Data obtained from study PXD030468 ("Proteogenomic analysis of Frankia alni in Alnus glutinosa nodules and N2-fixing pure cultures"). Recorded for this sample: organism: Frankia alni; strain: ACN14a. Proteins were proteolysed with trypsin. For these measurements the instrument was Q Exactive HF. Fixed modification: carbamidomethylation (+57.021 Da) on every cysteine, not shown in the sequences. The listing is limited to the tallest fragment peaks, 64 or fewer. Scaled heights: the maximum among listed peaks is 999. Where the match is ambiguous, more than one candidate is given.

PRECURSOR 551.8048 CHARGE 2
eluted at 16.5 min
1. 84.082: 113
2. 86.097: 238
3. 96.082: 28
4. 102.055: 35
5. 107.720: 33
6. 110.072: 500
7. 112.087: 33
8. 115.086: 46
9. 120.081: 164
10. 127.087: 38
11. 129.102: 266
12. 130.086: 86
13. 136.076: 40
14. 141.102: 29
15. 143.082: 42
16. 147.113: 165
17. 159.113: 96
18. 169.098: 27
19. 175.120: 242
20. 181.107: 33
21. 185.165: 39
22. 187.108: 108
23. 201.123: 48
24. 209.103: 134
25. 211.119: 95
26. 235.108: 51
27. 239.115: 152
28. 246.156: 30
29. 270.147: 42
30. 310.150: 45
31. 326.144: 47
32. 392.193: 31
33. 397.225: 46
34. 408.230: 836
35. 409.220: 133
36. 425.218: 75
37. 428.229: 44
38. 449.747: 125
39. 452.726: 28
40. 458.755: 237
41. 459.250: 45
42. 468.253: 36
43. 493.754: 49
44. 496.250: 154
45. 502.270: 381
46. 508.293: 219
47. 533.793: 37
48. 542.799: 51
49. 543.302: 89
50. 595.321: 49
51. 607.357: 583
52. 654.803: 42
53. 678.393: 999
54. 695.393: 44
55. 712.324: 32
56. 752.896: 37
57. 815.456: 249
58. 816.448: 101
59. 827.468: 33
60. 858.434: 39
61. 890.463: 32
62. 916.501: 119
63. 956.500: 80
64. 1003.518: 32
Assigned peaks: Imm-H 110.072; Imm-R-NH3 112.087; Imm-Y 136.076; a2 159.113; b2-H2O 169.098; y1 175.120; internal HA-CO 181.107; b2 187.108; internal HA 209.103; internal TH-CO 211.119; internal YA 235.108; internal TH 239.115; y2 246.156; b3-H2O 270.147; internal THA 310.150; internal STH 326.144; y3-NH3 392.193; y7++ 408.230; y3 409.220; b4 425.218; y8-H2O++ 449.747; y8++ 458.755; y9-NH3++ 493.754; b5 496.250; y9++ 502.270; y4 508.293; precursor-H2O++ 542.799; b6 595.321; y5 607.357; y6 678.393; y7 815.456; y8 916.501
Top hit: VSTHAVVYAR (prob. 99%)
PTMs: none
Calculated mass: 1101.5931 Da
Share of listed intensity explained: 73%
Backbone bonds with an ion: 9 of 9
Order taken from the database: none